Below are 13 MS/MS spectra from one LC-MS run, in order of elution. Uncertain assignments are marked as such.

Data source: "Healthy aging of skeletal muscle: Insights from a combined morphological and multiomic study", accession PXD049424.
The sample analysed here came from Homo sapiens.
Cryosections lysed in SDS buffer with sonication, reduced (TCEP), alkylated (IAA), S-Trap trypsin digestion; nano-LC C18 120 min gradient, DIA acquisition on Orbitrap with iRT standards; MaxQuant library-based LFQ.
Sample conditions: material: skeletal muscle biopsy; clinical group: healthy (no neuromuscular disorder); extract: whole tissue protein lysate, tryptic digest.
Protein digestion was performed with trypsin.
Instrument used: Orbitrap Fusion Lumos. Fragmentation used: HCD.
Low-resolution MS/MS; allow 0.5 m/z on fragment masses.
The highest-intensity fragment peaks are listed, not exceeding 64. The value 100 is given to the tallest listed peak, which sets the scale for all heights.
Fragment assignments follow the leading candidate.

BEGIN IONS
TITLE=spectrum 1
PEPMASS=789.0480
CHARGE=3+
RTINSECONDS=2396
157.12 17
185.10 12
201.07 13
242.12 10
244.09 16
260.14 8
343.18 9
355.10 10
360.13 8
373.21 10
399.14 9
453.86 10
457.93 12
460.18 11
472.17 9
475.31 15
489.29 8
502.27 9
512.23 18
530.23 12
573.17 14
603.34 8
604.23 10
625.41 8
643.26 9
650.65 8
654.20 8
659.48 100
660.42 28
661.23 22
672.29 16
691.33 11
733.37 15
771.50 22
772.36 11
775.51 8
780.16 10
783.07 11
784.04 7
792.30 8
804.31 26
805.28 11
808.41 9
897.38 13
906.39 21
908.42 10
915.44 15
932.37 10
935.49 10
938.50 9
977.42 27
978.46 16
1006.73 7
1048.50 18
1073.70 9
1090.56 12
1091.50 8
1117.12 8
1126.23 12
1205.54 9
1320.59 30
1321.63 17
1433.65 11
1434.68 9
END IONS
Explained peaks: 360.13 y3, 475.31 y4, 604.23 y5, 733.37 y6, 804.31 y7, 932.37 y8, 185.10 b2, 906.39 b8, 453.86 b8²⁺, 977.42 b9, 489.29 b9²⁺, 1090.56 b10, 1205.54 b11, 603.34 b11²⁺, 1320.59 b12, 1433.65 b13, 1117.12 b20²⁺, 343.18 y3-NH3, 157.12 a2, 783.07 precursor-H2O³⁺, 805.28 y7+i, 978.46 b9+i, 1091.50 b10+i, 1321.63 b12+i, 1434.68 b13+i
ID: ALQEAHQQALDDLQAEEDKVN
Reliability: confident
Theoretical neutral mass: 2364.1193 Da
Intensity explained: 38%
Order not shown by the fragments: A1-L2, Q3-Q8, K19-V20

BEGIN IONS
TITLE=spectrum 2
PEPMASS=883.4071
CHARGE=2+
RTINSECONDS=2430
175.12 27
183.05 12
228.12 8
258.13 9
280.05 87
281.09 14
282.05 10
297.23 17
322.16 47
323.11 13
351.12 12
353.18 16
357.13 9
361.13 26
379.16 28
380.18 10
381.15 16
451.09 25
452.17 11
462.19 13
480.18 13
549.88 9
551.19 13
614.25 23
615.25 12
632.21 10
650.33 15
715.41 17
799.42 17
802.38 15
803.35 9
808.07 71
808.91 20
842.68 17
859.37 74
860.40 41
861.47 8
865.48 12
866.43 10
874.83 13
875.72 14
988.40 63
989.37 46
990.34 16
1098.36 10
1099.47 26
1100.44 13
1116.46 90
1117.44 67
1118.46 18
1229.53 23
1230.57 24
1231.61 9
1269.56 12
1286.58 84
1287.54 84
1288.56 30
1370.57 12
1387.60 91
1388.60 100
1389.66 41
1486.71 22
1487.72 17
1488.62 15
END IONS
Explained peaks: 175.12 y1, 322.16 y2, 451.09 y3, 614.25 y4, 715.41 y5, 802.38 y6, 859.37 y7, 988.40 y8, 1116.46 y9, 1229.53 y10, 1286.58 y11, 1387.60 y12, 1486.71 y13, 808.07 y14²⁺, 280.05 b2, 379.16 b3, 480.18 b4, 650.33 b6, 1099.47 y9-NH3, 549.88 y9-H2O²⁺, 1269.56 y11-NH3, 1370.57 y12-NH3, 361.13 b3-H2O, 462.19 b4-H2O, 632.21 b6-H2O, 351.12 a3, 380.18 b3+i, 615.25 y4+i, 803.35 y6+i, 860.40 y7+i, 989.37 y8+i, 1100.44 y9-NH3+i, 1117.44 y9+i, 1487.72 y13+i
ID: C[+47.9847]KVTGLQEGSTYEFR
Reliability: leaning

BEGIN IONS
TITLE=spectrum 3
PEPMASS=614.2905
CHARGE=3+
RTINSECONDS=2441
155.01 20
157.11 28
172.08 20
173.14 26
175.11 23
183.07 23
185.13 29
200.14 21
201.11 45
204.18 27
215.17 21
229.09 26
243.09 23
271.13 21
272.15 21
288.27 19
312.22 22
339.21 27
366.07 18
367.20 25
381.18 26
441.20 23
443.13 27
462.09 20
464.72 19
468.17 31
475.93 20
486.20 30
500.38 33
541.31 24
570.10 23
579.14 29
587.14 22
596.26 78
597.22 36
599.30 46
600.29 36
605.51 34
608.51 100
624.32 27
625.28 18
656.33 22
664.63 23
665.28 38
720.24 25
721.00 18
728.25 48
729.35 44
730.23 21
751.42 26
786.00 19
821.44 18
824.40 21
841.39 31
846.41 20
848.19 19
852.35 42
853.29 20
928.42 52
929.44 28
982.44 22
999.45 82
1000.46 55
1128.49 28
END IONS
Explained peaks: 204.18 y2, 462.09 y4, 599.30 y5, 728.25 y6, 841.39 y7, 928.42 y8, 464.72 y8²⁺, 999.45 y9, 500.38 y9²⁺, 1128.49 y10, 665.28 y12²⁺, 786.00 y14²⁺, 821.44 y15²⁺, 200.14 b2, 271.13 b3, 183.07 b2-NH3, 367.20 b4-NH3, 624.32 b6-H2O, 172.08 a2, 243.09 a3, 824.40 y7-NH3 or b8-H2O, 982.44 b10-H2O or y9-NH3, 608.51 precursor-H2O³⁺, 929.44 y8+i
ID: QAALEEAEASLEHEEGK
Reliability: confident
Theoretical neutral mass: 1839.8487 Da
Intensity explained: 42%
Order not shown by the fragments: Q1-A2, L4-E5, E6-A7, G16-K17

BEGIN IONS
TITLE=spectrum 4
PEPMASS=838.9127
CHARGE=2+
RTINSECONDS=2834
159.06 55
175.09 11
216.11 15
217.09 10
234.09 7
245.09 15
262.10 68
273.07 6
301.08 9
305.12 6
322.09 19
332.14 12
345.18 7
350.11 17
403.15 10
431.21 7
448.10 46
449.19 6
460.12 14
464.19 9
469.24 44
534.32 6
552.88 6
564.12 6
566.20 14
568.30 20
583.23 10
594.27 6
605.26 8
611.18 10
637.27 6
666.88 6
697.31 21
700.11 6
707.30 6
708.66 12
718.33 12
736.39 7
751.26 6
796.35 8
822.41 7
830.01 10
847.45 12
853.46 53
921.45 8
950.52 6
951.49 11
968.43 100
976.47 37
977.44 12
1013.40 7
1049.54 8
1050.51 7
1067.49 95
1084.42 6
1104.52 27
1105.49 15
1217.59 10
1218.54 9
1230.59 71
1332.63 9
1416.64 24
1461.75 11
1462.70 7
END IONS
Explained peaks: 175.09 y1, 403.15 y3, 534.32 y4, 605.26 y5, 718.33 y6, 847.45 y7, 976.47 y8, 1104.52 y9, 552.88 y9²⁺, 1217.59 y10, 1332.63 y11, 666.88 y11²⁺, 1461.75 y12, 216.11 b2, 345.18 b3, 460.12 b4, 830.01 precursor-H2O²⁺, 977.44 y8+i, 1105.49 y9+i, 1218.54 y10+i, 1462.70 y12+i
ID: SQEDLKEQ[+0.9840]LAMVER
Reliability: fairly confident
Theoretical neutral mass: 1675.8087 Da
Intensity explained: 22%
Order not shown by the fragments: S1-Q2, V12-E13

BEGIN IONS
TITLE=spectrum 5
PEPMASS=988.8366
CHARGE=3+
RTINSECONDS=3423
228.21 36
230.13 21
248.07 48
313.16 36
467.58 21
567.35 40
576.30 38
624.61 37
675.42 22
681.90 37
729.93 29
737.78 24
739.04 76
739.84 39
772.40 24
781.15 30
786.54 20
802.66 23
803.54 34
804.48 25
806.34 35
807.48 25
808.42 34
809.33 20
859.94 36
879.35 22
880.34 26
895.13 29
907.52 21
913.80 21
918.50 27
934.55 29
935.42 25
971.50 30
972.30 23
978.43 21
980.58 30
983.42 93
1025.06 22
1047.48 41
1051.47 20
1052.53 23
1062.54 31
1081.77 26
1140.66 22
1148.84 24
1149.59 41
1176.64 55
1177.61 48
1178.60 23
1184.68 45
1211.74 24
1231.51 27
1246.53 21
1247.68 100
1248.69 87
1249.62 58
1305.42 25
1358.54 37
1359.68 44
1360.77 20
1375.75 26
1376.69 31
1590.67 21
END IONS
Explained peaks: 248.07 y2, 576.30 y5, 675.42 y6, 803.54 y7, 918.50 y8, 1047.48 y9, 1176.64 y10, 1247.68 y11, 1375.75 y12, 802.66 y14²⁺, 1148.84 y20²⁺, 228.21 b2, 806.34 b7, 934.55 b8, 1062.54 b9, 567.35 b10²⁺, 1246.53 b11, 739.04 b13²⁺, 895.13 b16²⁺, 1081.77 b19²⁺, 230.13 y2-H2O, 729.93 b13-H2O²⁺, 313.16 a3, 786.54 b14-H2O²⁺ or y7-NH3, 1177.61 y10+i
ID: [+27.9949]-KALQEAHQQALDDLQAEEDKVNTLTK
Reliability: tentative
Alternative assignments: K[+27.9949]ALQEAHQQALDDLQAEEDKVNTLTK (doubtful)

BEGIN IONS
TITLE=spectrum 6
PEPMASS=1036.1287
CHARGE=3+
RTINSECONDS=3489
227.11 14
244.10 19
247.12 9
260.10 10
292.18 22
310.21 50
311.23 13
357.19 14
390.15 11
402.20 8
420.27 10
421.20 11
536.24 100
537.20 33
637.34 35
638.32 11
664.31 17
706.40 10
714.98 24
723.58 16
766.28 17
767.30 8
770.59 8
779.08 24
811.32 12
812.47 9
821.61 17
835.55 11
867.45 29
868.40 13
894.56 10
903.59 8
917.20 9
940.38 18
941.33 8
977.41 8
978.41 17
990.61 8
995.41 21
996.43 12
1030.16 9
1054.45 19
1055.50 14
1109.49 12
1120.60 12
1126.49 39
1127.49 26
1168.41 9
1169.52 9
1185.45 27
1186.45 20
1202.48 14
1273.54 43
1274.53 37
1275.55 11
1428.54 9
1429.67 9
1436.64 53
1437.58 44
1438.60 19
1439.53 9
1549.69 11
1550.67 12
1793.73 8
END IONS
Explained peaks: 310.21 y2, 536.24 y4, 637.34 y5, 867.45 y7, 995.41 y8, 1126.49 y9, 1273.54 y10, 1436.64 y11, 1549.69 y12, 1793.73 y14, 292.18 b2, 420.27 b3, 664.31 b5, 811.32 b6, 940.38 b7, 1054.45 b8, 1185.45 b9, 1428.54 b11, 714.98 b11²⁺, 1120.60 b17²⁺, 421.20 y3-H2O, 977.41 y8-H2O, 978.41 y8-NH3, 1109.49 y9-NH3, 402.20 b3-H2O, 1168.41 b9-NH3, 1030.16 precursor-H2O³⁺, 537.20 y4+i, 638.32 y5+i, 868.40 y7+i, 941.33 b7+i, 996.43 y8+i, 1055.50 b8+i, 1127.49 y9+i, 1186.45 b9+i, 1274.53 y10+i, 1429.67 b11+i, 1437.58 y11+i, 1550.67 y12+i
ID: KYQEDFENMKDQ[+0.9840]IYFMQTETPEYK
Reliability: tentative
Alternative assignments: KYQEDFEN[+0.9840]MKDQIYFMQTETPEYK (doubtful); KYQEDFENMKDQIYFMQTETPEYK at M+1 (doubtful)
Protein match: Nebulin (NEB, P20929)
Residues: 311-334

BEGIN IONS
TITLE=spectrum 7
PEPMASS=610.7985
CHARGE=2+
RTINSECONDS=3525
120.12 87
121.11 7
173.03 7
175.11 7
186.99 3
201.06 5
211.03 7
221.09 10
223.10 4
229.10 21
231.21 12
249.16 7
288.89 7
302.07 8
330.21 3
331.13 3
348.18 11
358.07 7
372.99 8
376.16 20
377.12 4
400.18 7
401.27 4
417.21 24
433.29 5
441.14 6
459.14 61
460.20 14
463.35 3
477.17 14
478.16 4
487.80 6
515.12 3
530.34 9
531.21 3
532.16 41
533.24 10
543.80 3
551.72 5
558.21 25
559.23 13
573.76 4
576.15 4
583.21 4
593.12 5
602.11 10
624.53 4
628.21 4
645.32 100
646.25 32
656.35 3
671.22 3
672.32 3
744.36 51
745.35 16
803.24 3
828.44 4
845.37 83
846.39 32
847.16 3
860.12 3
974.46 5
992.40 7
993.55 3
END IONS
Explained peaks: 175.11 y1, 417.21 y3, 532.16 y4, 645.32 y5, 744.36 y6, 845.37 y7, 992.40 y8, 229.10 b2, 376.16 b3, 477.17 b4, 576.15 b5, 400.18 y3-NH3, 515.12 y4-NH3, 628.21 y5-NH3, 828.44 y7-NH3, 974.46 y8-H2O, 211.03 b2-H2O, 358.07 b3-H2O, 459.14 b4-H2O, 558.21 b5-H2O, 201.06 a2, 348.18 a3, 602.11 precursor-H2O²⁺, 120.12 imm F, 377.12 b3+i, 460.20 b4-H2O+i, 478.16 b4+i, 533.24 y4+i, 646.25 y5+i, 745.35 y6+i, 846.39 y7+i, 993.55 y8+i
ID: [+27.9949]-EAFTVIDQNR
Reliability: leaning

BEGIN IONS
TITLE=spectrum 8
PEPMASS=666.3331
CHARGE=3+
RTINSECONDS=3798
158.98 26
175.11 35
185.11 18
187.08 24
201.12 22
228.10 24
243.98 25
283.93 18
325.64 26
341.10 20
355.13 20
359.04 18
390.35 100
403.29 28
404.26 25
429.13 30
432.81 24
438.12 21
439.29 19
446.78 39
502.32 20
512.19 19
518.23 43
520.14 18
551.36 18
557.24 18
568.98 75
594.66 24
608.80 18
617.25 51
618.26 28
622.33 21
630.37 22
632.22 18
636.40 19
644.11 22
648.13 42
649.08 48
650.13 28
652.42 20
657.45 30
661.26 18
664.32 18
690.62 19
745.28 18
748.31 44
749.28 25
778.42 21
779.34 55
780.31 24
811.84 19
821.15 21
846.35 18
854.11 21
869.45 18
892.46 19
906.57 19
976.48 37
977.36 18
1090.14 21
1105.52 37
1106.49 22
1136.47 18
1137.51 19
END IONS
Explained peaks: 175.11 y1, 403.29 y3, 518.23 y4, 617.25 y5, 748.31 y6, 976.48 y8, 1105.52 y9, 325.64 b5²⁺, 779.34 b6, 390.35 b6²⁺, 892.46 b7, 446.78 b7²⁺, 1136.47 b9, 568.98 b9²⁺, 502.32 b8-H2O²⁺, 622.33 a5, 749.28 y6+i, 780.31 b6+i, 977.36 y8+i, 1106.49 y9+i
ID: HRLQN[+0.9840]EIEDLMVDVER
Reliability: tentative
Alternative assignments: HRLQ[+0.9840]NEIEDLMVDVER (doubtful)

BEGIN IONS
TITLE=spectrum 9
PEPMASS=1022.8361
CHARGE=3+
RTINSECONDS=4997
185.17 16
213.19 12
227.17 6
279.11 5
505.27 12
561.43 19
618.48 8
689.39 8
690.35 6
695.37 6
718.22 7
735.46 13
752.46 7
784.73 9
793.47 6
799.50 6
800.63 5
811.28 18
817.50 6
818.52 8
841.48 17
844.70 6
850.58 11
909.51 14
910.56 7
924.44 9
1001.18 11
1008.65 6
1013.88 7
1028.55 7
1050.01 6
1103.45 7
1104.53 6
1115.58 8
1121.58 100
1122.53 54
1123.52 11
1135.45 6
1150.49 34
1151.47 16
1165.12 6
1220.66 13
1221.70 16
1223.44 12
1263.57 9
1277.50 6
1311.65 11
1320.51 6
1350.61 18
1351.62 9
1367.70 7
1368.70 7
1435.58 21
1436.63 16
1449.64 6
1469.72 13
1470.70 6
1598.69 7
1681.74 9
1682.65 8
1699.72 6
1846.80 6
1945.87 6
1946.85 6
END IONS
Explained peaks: 505.27 y5, 618.48 y6, 689.39 y7, 909.51 y9, 1121.58 y11, 561.43 y11²⁺, 1220.66 y12, 1367.70 y13, 213.19 b2, 1263.57 b11, 1320.51 b12, 1435.58 b13, 1598.69 b14, 1699.72 b15, 850.58 b15²⁺, 1846.80 b16, 1945.87 b17, 1350.61 y13-NH3, 793.47 b7-H2O, 1681.74 b15-H2O, 841.48 b15-H2O²⁺, 185.17 a2, 910.56 y9+i, 1122.53 y11+i, 1351.62 y13-NH3+i, 1368.70 y13+i, 1436.63 b13+i, 1682.65 b15-H2O+i, 1946.85 b17+i
ID: LVIDDVRPED[-18.0106]EGDYTFVPDGYALSLSAK
Reliability: doubtful
Alternative assignments: LVID[-18.0106]DVRPEDEGDYTFVPDGYALSLSAK (doubtful); LVIDD[-18.0106]VRPEDEGDYTFVPDGYALSLSAK (doubtful); LVIDDVRPEDE[-18.0106]GDYTFVPDGYALSLSAK (doubtful)

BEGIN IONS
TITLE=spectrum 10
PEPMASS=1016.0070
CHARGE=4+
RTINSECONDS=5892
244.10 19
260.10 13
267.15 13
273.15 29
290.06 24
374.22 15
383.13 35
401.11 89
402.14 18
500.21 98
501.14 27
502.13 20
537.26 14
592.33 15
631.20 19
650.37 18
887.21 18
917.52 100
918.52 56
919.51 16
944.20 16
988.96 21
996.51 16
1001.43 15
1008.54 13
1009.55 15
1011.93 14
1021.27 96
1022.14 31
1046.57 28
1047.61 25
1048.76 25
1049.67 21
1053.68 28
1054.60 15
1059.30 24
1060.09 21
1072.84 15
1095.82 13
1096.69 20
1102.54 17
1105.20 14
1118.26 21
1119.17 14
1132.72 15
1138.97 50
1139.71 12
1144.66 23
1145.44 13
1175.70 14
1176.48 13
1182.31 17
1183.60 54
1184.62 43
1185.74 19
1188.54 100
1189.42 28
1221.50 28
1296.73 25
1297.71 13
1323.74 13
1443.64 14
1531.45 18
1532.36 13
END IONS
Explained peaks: 260.10 y2, 374.22 y3, 537.26 y4, 650.37 y5, 917.52 y8, 1046.57 y9, 1183.60 y10, 592.33 y10²⁺, 1296.73 y11, 1443.64 y12, 996.51 y17²⁺, 1053.68 y18²⁺, 1118.26 y19²⁺, 1021.27 y26³⁺, 273.15 b2, 401.11 b3, 500.21 b4, 631.20 b5, 887.21 b7, 1001.43 b8, 383.13 b3-H2O, 402.14 b3+i, 501.14 b4+i, 918.52 y8+i, 1184.62 y10+i, 1297.71 y11+i
ID: [+27.9949]-EDQVMQQNPPKFDKIEDMAMLTFLHEPAVLYNLK
Reliability: fairly confident
Theoretical neutral mass: 4059.9784 Da
Intensity explained: 53%
Protein match: Myosin-7 (MYH7, P12883)
Residues: 73-106
Order not shown by the fragments: E1-D2, P9-I15, M18-T22, P27-V29, L33-K34

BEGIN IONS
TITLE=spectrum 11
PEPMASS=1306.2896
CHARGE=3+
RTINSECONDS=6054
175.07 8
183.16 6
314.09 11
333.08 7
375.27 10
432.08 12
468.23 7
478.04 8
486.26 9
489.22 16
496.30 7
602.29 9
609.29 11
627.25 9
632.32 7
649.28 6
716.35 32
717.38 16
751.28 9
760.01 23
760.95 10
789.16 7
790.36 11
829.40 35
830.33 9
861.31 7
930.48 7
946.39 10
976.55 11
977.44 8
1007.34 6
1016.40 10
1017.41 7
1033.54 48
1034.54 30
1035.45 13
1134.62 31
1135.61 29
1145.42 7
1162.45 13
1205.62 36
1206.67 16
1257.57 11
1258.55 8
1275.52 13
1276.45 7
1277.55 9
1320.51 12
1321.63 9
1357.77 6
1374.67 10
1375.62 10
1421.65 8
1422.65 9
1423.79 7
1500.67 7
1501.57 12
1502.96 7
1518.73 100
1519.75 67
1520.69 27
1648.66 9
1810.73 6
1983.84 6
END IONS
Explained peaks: 175.07 y1, 375.27 y3, 489.22 y4, 602.29 y5, 716.35 y6, 829.40 y7, 976.55 y8, 1033.54 y9, 1134.62 y10, 1205.62 y11, 1320.51 y12, 1421.65 y13, 1518.73 y14, 760.01 y14²⁺, 1810.73 y16, 1162.45 y21²⁺, 314.09 b3, 627.25 b6, 790.36 b7, 1375.62 b12, 1500.67 y14-H2O, 496.30 b5-H2O, 609.29 b6-H2O, 1016.40 b9-H2O, 1145.42 b10-H2O, 486.26 a5, 717.38 y6+i, 830.33 y7+i, 977.44 y8+i, 1034.54 y9+i, 1206.67 y11+i, 1321.63 y12+i, 1519.75 y14+i
ID: ESPLSLYN[+0.9840]EELVSMNVQGDYEPTDATGFININSLR
Reliability: doubtful
Alternative assignments: ESPLSLYNEELVSMN[+0.9840]VQGDYEPTDATGFININSLR (doubtful); ESPLSLYNEELVSMNVQ[+0.9840]GDYEPTDATGFININSLR (doubtful); ESPLSLYNEELVSMNVQGDYEPTDATGFIN[+0.9840]INSLR (doubtful)
Protein match: Argininosuccinate synthase (ASS1, P00966)
Residues: 364-398

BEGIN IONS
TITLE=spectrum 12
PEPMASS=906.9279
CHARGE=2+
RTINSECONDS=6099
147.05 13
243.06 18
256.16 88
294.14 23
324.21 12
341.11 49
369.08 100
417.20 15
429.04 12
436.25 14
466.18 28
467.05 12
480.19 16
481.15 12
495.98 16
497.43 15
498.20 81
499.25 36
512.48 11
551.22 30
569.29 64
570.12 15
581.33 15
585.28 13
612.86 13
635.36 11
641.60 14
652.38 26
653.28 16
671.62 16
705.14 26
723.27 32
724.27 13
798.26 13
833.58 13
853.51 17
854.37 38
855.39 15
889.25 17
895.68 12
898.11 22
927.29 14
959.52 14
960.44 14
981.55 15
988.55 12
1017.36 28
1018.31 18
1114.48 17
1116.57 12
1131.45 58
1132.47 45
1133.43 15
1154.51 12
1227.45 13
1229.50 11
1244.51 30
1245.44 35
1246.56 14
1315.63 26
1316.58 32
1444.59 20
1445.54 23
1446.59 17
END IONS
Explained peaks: 147.05 y1, 294.14 y2, 466.18 y4, 581.33 y5, 652.38 y6, 723.27 y7, 854.37 y8, 1017.36 y9, 1131.45 y10, 1244.51 y11, 1315.63 y12, 1444.59 y13, 256.16 b2, 369.08 b3, 498.20 b4, 569.29 b5, 959.52 b8, 1227.45 y11-NH3, 480.19 b4-H2O, 551.22 b5-H2O, 341.11 a3, 898.11 precursor-H2O²⁺, 467.05 y4+i, 499.25 b4+i, 570.12 b5+i, 724.27 y7+i, 855.39 y8+i, 1018.31 y9+i, 1132.47 y10+i, 1445.54 y13+i
ID: [+27.9949]-LNLEAINYMAADGDFK
Reliability: fairly confident
Theoretical neutral mass: 1811.8400 Da
Intensity explained: 65%
Protein match: Galectin-1 (LGALS1, P09382)
Residues: 113-128
Order not shown by the fragments: L1-N2, G13-D14

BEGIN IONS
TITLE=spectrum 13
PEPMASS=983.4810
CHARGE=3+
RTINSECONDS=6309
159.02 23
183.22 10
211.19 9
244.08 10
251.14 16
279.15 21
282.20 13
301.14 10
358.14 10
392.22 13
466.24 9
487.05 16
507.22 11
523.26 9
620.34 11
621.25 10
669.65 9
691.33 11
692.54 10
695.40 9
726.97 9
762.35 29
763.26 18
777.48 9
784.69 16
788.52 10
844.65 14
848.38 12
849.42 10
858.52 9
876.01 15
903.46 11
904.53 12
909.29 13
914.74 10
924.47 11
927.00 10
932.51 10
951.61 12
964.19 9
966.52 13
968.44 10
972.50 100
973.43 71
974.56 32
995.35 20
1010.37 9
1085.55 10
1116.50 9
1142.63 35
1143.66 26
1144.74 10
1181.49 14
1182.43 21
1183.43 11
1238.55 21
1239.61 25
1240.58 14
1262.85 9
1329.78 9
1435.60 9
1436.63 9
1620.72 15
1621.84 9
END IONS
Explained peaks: 507.22 y4, 620.34 y5, 691.33 y6, 762.35 y7, 972.50 y9, 487.05 y9²⁺, 1085.55 y10, 1142.63 y11, 279.15 b2, 392.22 b3, 523.26 b4, 848.38 b7, 995.35 b8, 1181.49 b9, 1238.55 b10, 903.46 b15²⁺, 251.14 a2, 159.02 imm W, 763.26 y7+i, 973.43 y9+i, 1143.66 y11+i
ID: DYLMSTHFWGPVANWGLPIAAINDMK at M+1
Reliability: leaning
Alternative assignments: DYLMSTHFWGPVAN[+0.9840]WGLPIAAINDMK (doubtful)
Protein match: Mitochondrial pyruvate carrier 1 (MPC1, Q9Y5U8)
Residues: 20-45